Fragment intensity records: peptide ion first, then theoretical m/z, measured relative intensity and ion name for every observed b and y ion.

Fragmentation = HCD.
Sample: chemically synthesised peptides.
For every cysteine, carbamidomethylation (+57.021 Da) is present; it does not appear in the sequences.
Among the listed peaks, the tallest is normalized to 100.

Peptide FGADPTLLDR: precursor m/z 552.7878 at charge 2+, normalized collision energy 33
Peak: 957.500, Intensity: 20 (y9)
Peak: 900.479, Intensity: 10 (y8)
Peak: 829.441, Intensity: 16 (y7)
Peak: 815.430, Intensity: 1 (b8)
Peak: 714.414, Intensity: 100 (y6)
Peak: 702.346, Intensity: 1 (b7)
Peak: 617.362, Intensity: 10 (y5)
Peak: 589.262, Intensity: 1 (b6)
Peak: 516.314, Intensity: 7 (y4)
Peak: 488.214, Intensity: 1 (b5)
Peak: 415.224, Intensity: 2 (y7(2+))
Peak: 403.230, Intensity: 7 (y3)
Peak: 391.161, Intensity: 23 (b4)
Peak: 357.711, Intensity: 21 (y6(2+))
Peak: 309.184, Intensity: 1 (y5(2+))
Peak: 290.146, Intensity: 4 (y2)
Peak: 276.134, Intensity: 17 (b3)
Peak: 205.097, Intensity: 49 (b2)
Peak: 175.119, Intensity: 11 (y1)

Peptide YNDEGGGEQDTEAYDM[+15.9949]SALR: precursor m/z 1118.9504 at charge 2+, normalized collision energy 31
Peak: 1715.718, Intensity: 48 (y16)
Peak: 1658.696, Intensity: 39 (y15)
Peak: 1544.653, Intensity: 25 (y13)
Peak: 1415.611, Intensity: 43 (y12)
Peak: 1287.552, Intensity: 75 (y11)
Peak: 1172.525, Intensity: 63 (y10)
Peak: 1071.478, Intensity: 70 (y9)
Peak: 942.435, Intensity: 100 (y8)
Peak: 871.398, Intensity: 93 (y7)
Peak: 708.334, Intensity: 80 (y6)
Peak: 593.308, Intensity: 65 (y5)
Peak: 446.272, Intensity: 49 (y4)
Peak: 393.140, Intensity: 70 (b3)
Peak: 359.240, Intensity: 27 (y3)
Peak: 288.203, Intensity: 22 (y2)
Peak: 278.114, Intensity: 35 (b2)
Peak: 175.119, Intensity: 31 (y1)

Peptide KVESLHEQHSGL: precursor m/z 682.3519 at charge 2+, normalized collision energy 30
Peak: 1235.601, Intensity: 20 (y11)
Peak: 1136.533, Intensity: 52 (y10)
Peak: 1088.548, Intensity: 17 (b9)
Peak: 1007.490, Intensity: 31 (y9)
Peak: 951.489, Intensity: 30 (b8)
Peak: 920.458, Intensity: 13 (y8)
Peak: 823.431, Intensity: 28 (b7)
Peak: 807.374, Intensity: 57 (y7)
Peak: 694.388, Intensity: 32 (b6)
Peak: 670.315, Intensity: 32 (y6)
Peak: 618.304, Intensity: 45 (y11(2+))
Peak: 616.805, Intensity: 44 (b11(2+))
Peak: 588.294, Intensity: 100 (b10(2+))
Peak: 568.770, Intensity: 39 (y10(2+))
Peak: 557.329, Intensity: 24 (b5)
Peak: 544.778, Intensity: 81 (b9(2+))
Peak: 541.273, Intensity: 23 (y5)
Peak: 504.249, Intensity: 5 (y9(2+))
Peak: 476.248, Intensity: 5 (b8(2+))
Peak: 444.245, Intensity: 7 (b4)
Peak: 413.214, Intensity: 43 (y4)
Peak: 404.191, Intensity: 2 (y7(2+))
Peak: 357.213, Intensity: 31 (b3)
Peak: 276.155, Intensity: 15 (y3)
Peak: 228.171, Intensity: 27 (b2)
Peak: 189.123, Intensity: 4 (y2)
Peak: 132.102, Intensity: 6 (y1)

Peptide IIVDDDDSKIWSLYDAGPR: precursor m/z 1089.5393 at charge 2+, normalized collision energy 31
Peak: 1951.903, Intensity: 11 (y17)
Peak: 1852.835, Intensity: 11 (y16)
Peak: 1737.808, Intensity: 5 (y15)
Peak: 1622.781, Intensity: 6 (y14)
Peak: 1507.754, Intensity: 8 (y13)
Peak: 1392.727, Intensity: 18 (y12)
Peak: 1305.695, Intensity: 15 (y11)
Peak: 1177.600, Intensity: 52 (y10)
Peak: 1114.563, Intensity: 20 (b10)
Peak: 1064.516, Intensity: 100 (y9)
Peak: 1032.997, Intensity: 4 (y18(2+))
Peak: 1002.483, Intensity: 6 (b18(2+))
Peak: 1001.479, Intensity: 12 (b9)
Peak: 976.455, Intensity: 25 (y17(2+))
Peak: 926.921, Intensity: 12 (y16(2+))
Peak: 878.437, Intensity: 52 (y8)
Peak: 873.384, Intensity: 3 (b8)
Peak: 869.408, Intensity: 10 (y15(2+))
Peak: 811.894, Intensity: 6 (y14(2+))
Peak: 791.405, Intensity: 16 (y7)
Peak: 786.352, Intensity: 8 (b7)
Peak: 754.381, Intensity: 7 (y13(2+))
Peak: 696.867, Intensity: 6 (y12(2+))
Peak: 678.321, Intensity: 16 (y6)
Peak: 671.325, Intensity: 5 (b6)
Peak: 515.257, Intensity: 15 (y5)
Peak: 441.271, Intensity: 5 (b4)
Peak: 400.230, Intensity: 79 (y4)
Peak: 329.193, Intensity: 9 (y3)
Peak: 326.244, Intensity: 5 (b3)
Peak: 272.172, Intensity: 5 (y2)
Peak: 227.175, Intensity: 64 (b2)
Peak: 175.119, Intensity: 6 (y1)

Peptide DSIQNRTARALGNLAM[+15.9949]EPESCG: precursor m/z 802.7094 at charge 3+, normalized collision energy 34
Peak: 1086.029, Intensity: 10 (b20(2+))
Peak: 1042.513, Intensity: 27 (b19(2+))
Peak: 929.465, Intensity: 94 (b17(2+))
Peak: 864.944, Intensity: 44 (b16(2+))
Peak: 791.426, Intensity: 79 (b15(2+))
Peak: 755.908, Intensity: 43 (b14(2+))
Peak: 699.366, Intensity: 45 (b13(2+))
Peak: 613.834, Intensity: 6 (b11(2+))
Peak: 557.292, Intensity: 7 (b10(2+))
Peak: 549.197, Intensity: 51 (y5)
Peak: 323.102, Intensity: 39 (y3)
Peak: 236.070, Intensity: 100 (y2)

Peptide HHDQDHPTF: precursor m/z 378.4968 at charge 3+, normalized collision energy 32
Peak: 770.296, Intensity: 22 (b6)
Peak: 633.238, Intensity: 100 (b5)
Peak: 518.211, Intensity: 11 (b4)
Peak: 390.152, Intensity: 16 (b3)
Peak: 385.652, Intensity: 27 (b6(2+))
Peak: 317.122, Intensity: 14 (b5(2+))
Peak: 275.125, Intensity: 79 (b2)
Peak: 267.134, Intensity: 21 (y2)
Peak: 166.086, Intensity: 71 (y1)
Peak: 138.066, Intensity: 19 (b2(2+))

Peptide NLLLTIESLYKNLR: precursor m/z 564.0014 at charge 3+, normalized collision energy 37
Peak: 1236.695, Intensity: 19 (y10)
Peak: 1135.647, Intensity: 26 (y9)
Peak: 1022.563, Intensity: 100 (y8)
Peak: 893.520, Intensity: 84 (y7)
Peak: 806.488, Intensity: 27 (y6)
Peak: 693.404, Intensity: 43 (y5)
Peak: 675.393, Intensity: 15 (y11(2+))
Peak: 618.851, Intensity: 26 (y10(2+))
Peak: 568.327, Intensity: 22 (y9(2+))
Peak: 530.341, Intensity: 43 (y4)
Peak: 447.264, Intensity: 17 (y7(2+))
Peak: 402.246, Intensity: 16 (y3)
Peak: 341.218, Intensity: 27 (b3)
Peak: 228.134, Intensity: 45 (b2)
Peak: 175.119, Intensity: 51 (y1)

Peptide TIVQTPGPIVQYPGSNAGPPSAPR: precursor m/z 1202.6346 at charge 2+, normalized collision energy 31
Peak: 1963.003, Intensity: 4 (y20)
Peak: 1861.956, Intensity: 70 (y19)
Peak: 1764.903, Intensity: 9 (y18)
Peak: 1707.881, Intensity: 14 (y17)
Peak: 1652.864, Intensity: 40 (b16)
Peak: 1497.745, Intensity: 34 (y15)
Peak: 1398.676, Intensity: 38 (y14)
Peak: 1270.617, Intensity: 42 (y13)
Peak: 1107.554, Intensity: 100 (y12)
Peak: 1010.501, Intensity: 5 (y11)
Peak: 982.005, Intensity: 16 (y20(2+))
Peak: 931.481, Intensity: 82 (y19(2+))
Peak: 866.448, Intensity: 5 (y9)
Peak: 854.444, Intensity: 9 (y17(2+))
Peak: 681.368, Intensity: 51 (y7)
Peak: 624.346, Intensity: 20 (y6)
Peak: 543.314, Intensity: 12 (b5)
Peak: 442.266, Intensity: 8 (b4)
Peak: 314.207, Intensity: 13 (b3)
Peak: 272.172, Intensity: 9 (y2)
Peak: 215.139, Intensity: 21 (b2)
Peak: 175.119, Intensity: 4 (y1)

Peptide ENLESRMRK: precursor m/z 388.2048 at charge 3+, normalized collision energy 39
Peak: 517.282, Intensity: 9 (y8(2+))
Peak: 460.261, Intensity: 38 (y7(2+))
Peak: 434.254, Intensity: 25 (y3)
Peak: 403.719, Intensity: 60 (y6(2+))
Peak: 357.177, Intensity: 6 (b3)
Peak: 339.197, Intensity: 100 (y5(2+))
Peak: 303.214, Intensity: 9 (y2)
Peak: 295.681, Intensity: 2 (y4(2+))
Peak: 244.093, Intensity: 6 (b2)
Peak: 147.113, Intensity: 17 (y1)

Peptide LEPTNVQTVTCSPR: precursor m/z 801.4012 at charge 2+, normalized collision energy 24
Peak: 1359.669, Intensity: 5 (y12)
Peak: 1330.631, Intensity: 1 (b12)
Peak: 1262.616, Intensity: 1 (y11)
Peak: 1243.599, Intensity: 1 (b11)
Peak: 1161.568, Intensity: 3 (y10)
Peak: 1083.568, Intensity: 1 (b10)
Peak: 1047.525, Intensity: 3 (y9)
Peak: 982.520, Intensity: 1 (b9)
Peak: 948.457, Intensity: 13 (y8)
Peak: 883.452, Intensity: 1 (b8)
Peak: 820.398, Intensity: 7 (y7)
Peak: 782.404, Intensity: 1 (b7)
Peak: 744.859, Intensity: 1 (y13(2+))
Peak: 719.350, Intensity: 3 (y6)
Peak: 680.338, Intensity: 100 (y12(2+))
Peak: 654.346, Intensity: 4 (b6)
Peak: 631.812, Intensity: 1 (y11(2+))
Peak: 620.282, Intensity: 7 (y5)
Peak: 581.288, Intensity: 1 (y10(2+))
Peak: 555.277, Intensity: 1 (b5)
Peak: 519.234, Intensity: 2 (y4)
Peak: 474.732, Intensity: 1 (y8(2+))
Peak: 441.234, Intensity: 1 (b4)
Peak: 359.204, Intensity: 2 (y3)
Peak: 340.187, Intensity: 1 (b3)
Peak: 272.172, Intensity: 2 (y2)
Peak: 243.134, Intensity: 4 (b2)
Peak: 175.119, Intensity: 1 (y1)

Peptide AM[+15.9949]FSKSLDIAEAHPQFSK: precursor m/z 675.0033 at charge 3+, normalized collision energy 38
Peak: 1242.611, Intensity: 3 (y11)
Peak: 1014.500, Intensity: 14 (y9)
Peak: 943.463, Intensity: 12 (y8)
Peak: 896.418, Intensity: 16 (b8)
Peak: 814.421, Intensity: 13 (y7)
Peak: 781.391, Intensity: 3 (b7)
Peak: 743.383, Intensity: 10 (y6)
Peak: 678.351, Intensity: 11 (y12(2+))
Peak: 668.307, Intensity: 3 (b6)
Peak: 606.325, Intensity: 100 (y5)
Peak: 581.275, Intensity: 4 (b5)
Peak: 509.272, Intensity: 11 (y4)
Peak: 381.213, Intensity: 32 (y3)
Peak: 366.148, Intensity: 4 (b3)
Peak: 234.145, Intensity: 15 (y2)
Peak: 219.080, Intensity: 33 (b2)
Peak: 147.113, Intensity: 38 (y1)

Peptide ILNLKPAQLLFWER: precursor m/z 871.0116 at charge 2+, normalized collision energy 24
Peak: 1566.904, Intensity: 1 (b13)
Peak: 1514.848, Intensity: 1 (y12)
Peak: 1400.805, Intensity: 2 (y11)
Peak: 1287.721, Intensity: 11 (y10)
Peak: 1251.782, Intensity: 1 (b11)
Peak: 1159.626, Intensity: 100 (y9)
Peak: 1104.714, Intensity: 1 (b10)
Peak: 1062.573, Intensity: 2 (y8)
Peak: 991.536, Intensity: 1 (y7)
Peak: 878.546, Intensity: 1 (b8)
Peak: 863.477, Intensity: 4 (y6)
Peak: 814.470, Intensity: 3 (y13(2+))
Peak: 757.928, Intensity: 14 (y12(2+))
Peak: 750.487, Intensity: 1 (b7)
Peak: 750.393, Intensity: 2 (y5)
Peak: 700.906, Intensity: 3 (y11(2+))
Peak: 679.450, Intensity: 2 (b6)
Peak: 644.364, Intensity: 7 (y10(2+))
Peak: 637.309, Intensity: 3 (y4)
Peak: 582.397, Intensity: 8 (b5)
Peak: 580.317, Intensity: 1 (y9(2+))
Peak: 490.241, Intensity: 3 (y3)
Peak: 454.302, Intensity: 27 (b4)
Peak: 341.218, Intensity: 47 (b3)
Peak: 304.162, Intensity: 2 (y2)
Peak: 227.175, Intensity: 6 (b2)
Peak: 175.119, Intensity: 3 (y1)